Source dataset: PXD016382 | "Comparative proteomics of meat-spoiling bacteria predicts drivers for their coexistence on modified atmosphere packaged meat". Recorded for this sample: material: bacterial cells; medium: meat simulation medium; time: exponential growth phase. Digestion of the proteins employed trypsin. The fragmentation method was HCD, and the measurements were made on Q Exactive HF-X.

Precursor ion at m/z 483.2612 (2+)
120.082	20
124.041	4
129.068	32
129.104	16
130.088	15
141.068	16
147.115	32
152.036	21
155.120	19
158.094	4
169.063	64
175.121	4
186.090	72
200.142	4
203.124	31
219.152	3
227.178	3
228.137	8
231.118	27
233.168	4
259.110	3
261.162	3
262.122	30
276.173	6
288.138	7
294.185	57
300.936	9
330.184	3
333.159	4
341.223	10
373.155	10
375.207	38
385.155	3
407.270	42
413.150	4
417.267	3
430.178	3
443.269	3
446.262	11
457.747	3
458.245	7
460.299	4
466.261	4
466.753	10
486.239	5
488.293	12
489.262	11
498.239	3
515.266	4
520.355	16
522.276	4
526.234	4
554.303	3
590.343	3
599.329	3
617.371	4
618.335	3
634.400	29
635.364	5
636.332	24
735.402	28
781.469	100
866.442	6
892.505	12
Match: VMVFGWAR - 99%
Modifications: none
Molecular formula: C46H68N12O9S
Calculated mass: 964.4953 Da
Matched intensity: 17%
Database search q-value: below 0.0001
Order not fixed by the main ion series: G5-A7
Interpreted peaks:
175.121  y1
489.262  y4
636.332  y5
735.402  y6
866.442  y7
231.118  b2
330.184  b3
158.094  y1-NH3
203.124  a2
120.082  imm. F
Probable co-eluting peptide: GQFNILFK/2 at m/z 483.78, with y1 147.115, b2 186.090, y2 294.185, b3 333.159, y3 407.270, y4 520.355, y5 634.400, y6 781.469